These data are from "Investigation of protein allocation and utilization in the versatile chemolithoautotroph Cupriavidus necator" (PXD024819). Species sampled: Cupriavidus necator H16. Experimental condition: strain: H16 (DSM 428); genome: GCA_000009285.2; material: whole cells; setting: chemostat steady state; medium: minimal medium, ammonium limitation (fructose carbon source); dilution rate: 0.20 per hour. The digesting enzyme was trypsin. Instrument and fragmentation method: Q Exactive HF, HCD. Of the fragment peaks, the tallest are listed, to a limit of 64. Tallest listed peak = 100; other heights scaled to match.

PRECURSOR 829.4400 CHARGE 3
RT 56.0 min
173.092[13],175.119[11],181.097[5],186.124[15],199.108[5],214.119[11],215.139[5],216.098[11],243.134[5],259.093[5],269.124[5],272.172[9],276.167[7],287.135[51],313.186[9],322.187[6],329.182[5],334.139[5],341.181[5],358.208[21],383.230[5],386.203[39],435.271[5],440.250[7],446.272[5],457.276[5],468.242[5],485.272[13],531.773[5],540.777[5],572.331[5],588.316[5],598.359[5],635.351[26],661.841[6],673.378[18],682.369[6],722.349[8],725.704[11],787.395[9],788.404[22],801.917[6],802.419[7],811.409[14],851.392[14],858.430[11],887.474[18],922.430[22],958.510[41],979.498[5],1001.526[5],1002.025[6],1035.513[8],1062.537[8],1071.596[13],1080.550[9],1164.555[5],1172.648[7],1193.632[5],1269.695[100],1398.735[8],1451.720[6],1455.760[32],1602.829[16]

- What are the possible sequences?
  TANVVLNTAFGEPTIAVDTHIFR
Match confidence: 99%

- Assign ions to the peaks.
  [(173.092, "b2"), (175.119, "y1"), (181.097, "internal PT-H2O"), (186.124, "internal NV-CO"), (199.108, "internal PT"), (214.119, "internal NV"), (215.139, "internal TI"), (216.098, "internal NT"), (269.124, "b3-H2O"), (287.135, "b3"), (313.186, "internal NVV"), (322.187, "y2"), (329.182, "internal LNT"), (334.139, "internal FGE"), (358.208, "a4"), (383.230, "internal PTIA"), (386.203, "b4"), (435.271, "y3"), (457.276, "a5"), (468.242, "b5-NH3"), (485.272, "b5"), (572.331, "y4"), (598.359, "b6"), (635.351, "y11^2"), (673.378, "y5"), (788.404, "y6"), (801.917, "y14^2"), (802.419, "y14^2 iso1"), (887.474, "y7"), (958.510, "y8"), (1001.526, "y18^2"), (1002.025, "y18^2 iso1"), (1071.596, "y9"), (1172.648, "y10"), (1269.695, "y11"), (1398.735, "y12"), (1455.760, "y13"), (1602.829, "y14")]
Probably co-isolated: FGLNHIEPATLEELAEEM[+15.9949]GLTR [z=3] - y2 276.167, y4 446.272, b6 682.369, y6 722.349, b7 811.409, y7 851.392, y8 922.430, b9 979.498, y9 1035.513, b10 1080.550, y10 1164.555, b11 1193.632, b13 1451.720